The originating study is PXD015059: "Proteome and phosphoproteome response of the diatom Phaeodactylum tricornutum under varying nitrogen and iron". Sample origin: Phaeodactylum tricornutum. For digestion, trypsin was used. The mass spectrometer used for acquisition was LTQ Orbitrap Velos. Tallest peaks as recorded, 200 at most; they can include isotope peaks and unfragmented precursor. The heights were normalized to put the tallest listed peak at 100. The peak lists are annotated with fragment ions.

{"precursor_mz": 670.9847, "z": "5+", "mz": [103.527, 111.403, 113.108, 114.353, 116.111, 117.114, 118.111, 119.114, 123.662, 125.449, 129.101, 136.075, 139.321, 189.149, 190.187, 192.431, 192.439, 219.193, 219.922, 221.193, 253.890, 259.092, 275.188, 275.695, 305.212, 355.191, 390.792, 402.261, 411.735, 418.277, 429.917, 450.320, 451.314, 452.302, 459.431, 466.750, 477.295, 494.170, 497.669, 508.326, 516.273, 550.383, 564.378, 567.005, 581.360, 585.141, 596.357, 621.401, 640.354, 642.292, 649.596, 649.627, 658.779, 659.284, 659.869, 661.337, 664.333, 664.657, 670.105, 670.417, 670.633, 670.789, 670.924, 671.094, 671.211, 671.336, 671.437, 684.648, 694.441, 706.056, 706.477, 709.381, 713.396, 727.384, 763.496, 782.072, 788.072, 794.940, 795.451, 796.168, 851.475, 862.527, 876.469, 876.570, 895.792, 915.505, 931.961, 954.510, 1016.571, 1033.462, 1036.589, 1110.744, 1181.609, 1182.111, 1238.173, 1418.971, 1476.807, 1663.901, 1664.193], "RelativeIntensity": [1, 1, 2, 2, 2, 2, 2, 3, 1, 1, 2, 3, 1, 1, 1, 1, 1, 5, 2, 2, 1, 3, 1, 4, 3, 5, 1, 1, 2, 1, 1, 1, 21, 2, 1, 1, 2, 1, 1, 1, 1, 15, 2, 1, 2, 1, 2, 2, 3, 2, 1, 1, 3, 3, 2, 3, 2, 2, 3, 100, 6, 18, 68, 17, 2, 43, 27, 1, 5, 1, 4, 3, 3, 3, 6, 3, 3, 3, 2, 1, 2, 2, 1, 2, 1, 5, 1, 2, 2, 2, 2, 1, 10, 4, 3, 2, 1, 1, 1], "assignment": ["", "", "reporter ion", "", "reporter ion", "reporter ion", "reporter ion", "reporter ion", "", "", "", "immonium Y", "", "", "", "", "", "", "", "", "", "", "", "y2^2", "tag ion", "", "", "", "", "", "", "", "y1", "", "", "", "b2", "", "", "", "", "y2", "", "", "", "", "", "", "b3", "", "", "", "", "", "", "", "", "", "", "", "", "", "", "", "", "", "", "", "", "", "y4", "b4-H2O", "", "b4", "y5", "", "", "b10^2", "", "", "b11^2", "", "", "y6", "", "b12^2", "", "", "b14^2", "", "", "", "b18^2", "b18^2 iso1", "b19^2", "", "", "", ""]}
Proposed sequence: (+304.21)-ATYSLGDGSK(+304.21)LQTTESGGILGGVVK(+304.21) 0.99
Mods: an iTRAQ 8-plex tag on the N-terminus, an iTRAQ 8-plex tag on K10 and an iTRAQ 8-plex tag on K25
Calculated monoisotopic mass: 3349.8861 Da
Matched intensity: 21%
Cleavages seen: 13 of 24
Precursor neutral mass: 3349.887 Da
Stretches of unproven order: A1-T2, L5-K10, E15-G18, G22-V23